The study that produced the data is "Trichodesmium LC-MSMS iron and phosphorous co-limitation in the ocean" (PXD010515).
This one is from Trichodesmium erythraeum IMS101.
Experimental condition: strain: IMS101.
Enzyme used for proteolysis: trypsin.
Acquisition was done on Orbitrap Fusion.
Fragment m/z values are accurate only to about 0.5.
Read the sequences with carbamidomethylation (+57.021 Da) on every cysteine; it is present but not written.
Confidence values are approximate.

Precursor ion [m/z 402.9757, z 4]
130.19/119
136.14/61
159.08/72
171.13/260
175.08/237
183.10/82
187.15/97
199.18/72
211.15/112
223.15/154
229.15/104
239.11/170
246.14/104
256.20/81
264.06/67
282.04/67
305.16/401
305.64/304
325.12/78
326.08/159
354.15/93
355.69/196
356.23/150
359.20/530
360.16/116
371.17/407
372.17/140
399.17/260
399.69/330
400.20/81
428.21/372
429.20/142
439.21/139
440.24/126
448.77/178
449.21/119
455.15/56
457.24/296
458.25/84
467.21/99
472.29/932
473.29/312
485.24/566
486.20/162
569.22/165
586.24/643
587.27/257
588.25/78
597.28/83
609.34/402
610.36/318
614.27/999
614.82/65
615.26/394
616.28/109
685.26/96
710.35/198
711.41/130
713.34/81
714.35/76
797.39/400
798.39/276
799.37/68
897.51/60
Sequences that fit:
1. RVDGGEVVSTHIIAR | 0.99
Mods: none; Formula: C68H117N23O22; Monoisotopic mass: 1607.8744 Da; Share of listed intensity explained: 61%; From protein: Carboxysome shell protein CcmK (ccmK, Q10XY0); Position in protein: 66-80
Peak assignments:
130.19/119 (?)
136.14/61 (?)
159.08/72 (?)
171.13/260 (?)
175.08/237 (y1+)
183.10/82 (?)
187.15/97 (?)
199.18/72 (?)
211.15/112 (?)
223.15/154 (?)
229.15/104 (y2-NH3+)
239.11/170 (b2-NH3+)
246.14/104 (y2+)
256.20/81 (b2+)
264.06/67 (?)
282.04/67 (?)
305.16/401 (y5++)
305.64/304 (?)
325.12/78 (?)
326.08/159 (?)
354.15/93 (b3-NH3+)
355.69/196 (y6++)
356.23/150 (?)
359.20/530 (y3+)
360.16/116 (y3+ iso1)
371.17/407 (b3+)
372.17/140 (b3+ iso1)
399.17/260 (?)
399.69/330 (y7++)
400.20/81 (?)
428.21/372 (b4+)
429.20/142 (b4+ iso1)
439.21/139 (?)
440.24/126 (?)
448.77/178 (y8++)
449.21/119 (?)
455.15/56 (?)
457.24/296 (a5+)
458.25/84 (?)
467.21/99 (b5-H2O+)
472.29/932 (y4+)
473.29/312 (y4+ iso1)
485.24/566 (b5+)
486.20/162 (b5+ iso1)
569.22/165 (b11++)
586.24/643 (?)
587.27/257 (?)
588.25/78 (?)
597.28/83 (b6-NH3+)
609.34/402 (y5+)
610.36/318 (?)
614.27/999 (b6+)
614.82/65 (?)
615.26/394 (?)
616.28/109 (?)
685.26/96 (?)
710.35/198 (y6+)
711.41/130 (?)
713.34/81 (b7+)
714.35/76 (?)
797.39/400 (y7+)
798.39/276 (?)
799.37/68 (?)
897.51/60 (?)